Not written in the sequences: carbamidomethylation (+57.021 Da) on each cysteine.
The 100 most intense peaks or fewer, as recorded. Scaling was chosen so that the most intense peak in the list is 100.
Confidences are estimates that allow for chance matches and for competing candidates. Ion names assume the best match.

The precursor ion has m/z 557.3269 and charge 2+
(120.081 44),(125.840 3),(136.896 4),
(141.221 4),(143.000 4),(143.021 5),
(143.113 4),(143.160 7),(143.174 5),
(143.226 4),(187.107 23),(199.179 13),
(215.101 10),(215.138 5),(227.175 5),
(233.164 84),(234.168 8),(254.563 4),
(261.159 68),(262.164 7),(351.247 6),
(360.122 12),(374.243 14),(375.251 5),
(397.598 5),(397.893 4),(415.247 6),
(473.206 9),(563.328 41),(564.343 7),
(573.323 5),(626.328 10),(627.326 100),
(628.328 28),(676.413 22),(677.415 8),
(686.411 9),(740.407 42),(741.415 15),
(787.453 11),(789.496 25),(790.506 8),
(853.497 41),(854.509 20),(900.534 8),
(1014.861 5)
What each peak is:
415.247,y3 +M[Oxidation]LK[Label:13C(6)15N(2)]
627.326,y5 +PD
740.407,y6 +L
853.497,y7 +I
261.159,b2 +FL
374.243,b3 +I
351.247,y3-CH4SO
563.328,y5-CH4SO
676.413,y6-CH4SO
789.496,y7-CH4SO
233.164,a2
199.179,int. LI-CO
227.175,int. LI
360.122,int. PDM[Oxidation]
473.206,int. LPDM[Oxidation]
120.081,immonium F
234.168,a2 isotope
262.164,b2 isotope
628.328,y5 isotope
677.415,y6-CH4SO isotope
741.415,y6 isotope
790.506,y7-CH4SO isotope
Best match: FLILPDM[Oxidation]LK[Label:13C(6)15N(2)] (95%)
Mods: oxidation on M7 and a heavy SILAC label on K9 | Source protein: Small nuclear ribonucleoprotein Sm D3 (SNRPD3, P62318) | Residues: 70-78 | Precursor neutral mass: 1112.639 Da | Residues whose order the peaks leave open: F1-L2, P5-D6, M7-K9

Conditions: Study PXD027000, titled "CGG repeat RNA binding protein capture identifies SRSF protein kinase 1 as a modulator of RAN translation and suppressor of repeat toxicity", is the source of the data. Source organism: Homo sapiens. The sample: strain: HEK293T; material: cells; extract: FLAG pull-down of PP7-tagged RNA. Proteins were proteolysed with trypsin. Fragmentation by HCD; spectra measured on Orbitrap Fusion.